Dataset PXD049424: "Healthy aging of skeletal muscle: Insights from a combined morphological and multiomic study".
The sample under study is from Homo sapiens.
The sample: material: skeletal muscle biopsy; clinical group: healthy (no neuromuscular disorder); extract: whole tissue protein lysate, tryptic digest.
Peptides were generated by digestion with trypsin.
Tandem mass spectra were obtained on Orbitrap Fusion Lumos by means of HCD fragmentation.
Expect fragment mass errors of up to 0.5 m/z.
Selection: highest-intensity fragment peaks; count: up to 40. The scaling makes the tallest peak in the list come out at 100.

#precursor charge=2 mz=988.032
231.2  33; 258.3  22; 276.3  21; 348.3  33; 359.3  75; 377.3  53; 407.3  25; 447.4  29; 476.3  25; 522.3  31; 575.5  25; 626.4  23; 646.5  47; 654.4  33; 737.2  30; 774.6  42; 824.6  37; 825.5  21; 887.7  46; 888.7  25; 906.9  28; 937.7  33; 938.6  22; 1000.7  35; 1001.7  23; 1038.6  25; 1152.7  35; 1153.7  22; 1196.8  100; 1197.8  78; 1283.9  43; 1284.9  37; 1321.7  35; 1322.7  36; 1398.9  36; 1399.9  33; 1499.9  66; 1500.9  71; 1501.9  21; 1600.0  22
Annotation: 231.2 is b2-18, 348.3 is y3, 359.3 is b3-18, 377.3 is b3, 447.4 is y4, 476.3 is b4, 575.5 is y5, 646.5 is y6, 774.6 is y7, 887.7 is y8, 888.7 is y8+i, 1000.7 is y9, 1001.7 is y9+i, 1196.8 is y11, 1197.8 is y11+i, 1283.9 is y12, 1284.9 is y12+i, 1398.9 is y13, 1399.9 is y13+i, 1499.9 is y14, 1600.0 is a15
Peptide call: FTQVTDSPVLLQAQVNSK
Match probability: 99%
PTMs: none; Calculated monoisotopic mass: 1974.0422 Da; Intensity explained: 61%; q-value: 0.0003; Protein's organism: Homo sapiens; Neutral mass: 1974.049 Da; Stretches of unproven order: F1-Q3, P8-V9, N16-K18